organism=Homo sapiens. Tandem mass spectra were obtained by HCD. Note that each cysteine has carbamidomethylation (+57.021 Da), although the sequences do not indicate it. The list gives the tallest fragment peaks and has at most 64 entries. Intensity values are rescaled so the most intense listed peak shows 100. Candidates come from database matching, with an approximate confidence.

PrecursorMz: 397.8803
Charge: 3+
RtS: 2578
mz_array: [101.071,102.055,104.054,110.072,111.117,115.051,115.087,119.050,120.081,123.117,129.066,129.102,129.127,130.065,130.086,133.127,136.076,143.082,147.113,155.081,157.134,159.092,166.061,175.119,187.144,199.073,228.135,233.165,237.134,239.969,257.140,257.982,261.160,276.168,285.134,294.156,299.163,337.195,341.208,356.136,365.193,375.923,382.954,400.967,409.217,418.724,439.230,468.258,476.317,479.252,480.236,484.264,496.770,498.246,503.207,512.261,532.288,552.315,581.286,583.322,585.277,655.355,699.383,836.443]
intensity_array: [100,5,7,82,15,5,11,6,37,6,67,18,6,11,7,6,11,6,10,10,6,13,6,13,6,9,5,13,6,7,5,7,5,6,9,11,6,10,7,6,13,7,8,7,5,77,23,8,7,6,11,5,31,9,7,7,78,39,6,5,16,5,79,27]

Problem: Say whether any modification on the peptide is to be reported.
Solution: Modifications to report: none.

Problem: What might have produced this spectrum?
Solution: {"GAAGVHFIYTR": "secure"}

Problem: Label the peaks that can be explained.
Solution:
ion	m/z
y1	175.119
y2	276.168
y3	439.230
y4	552.315
y5	699.383
y6	836.443
y6 2+	418.724
y7 2+	468.258
y8 2+	496.770
y9 2+	532.288
b2	129.066
a2	101.071
AA-CO internal	115.087
AA internal	143.082
AGV internal	228.135
FI-CO internal	233.165
VH internal	237.134
HF-CO internal	257.140
FI internal	261.160
HF internal	285.134
GVH internal	294.156
AGVH internal	365.193
H immonium	110.072
F immonium	120.081
Y immonium	136.076

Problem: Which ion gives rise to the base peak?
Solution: The peak at m/z 101.071 is assigned to a2, which represents the first 2 residues (GA), charge 1+, minus CO.

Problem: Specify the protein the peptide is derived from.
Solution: Heterogeneous nuclear ribonucleoprotein F (HNRNPF, P52597), residues 39 to 49.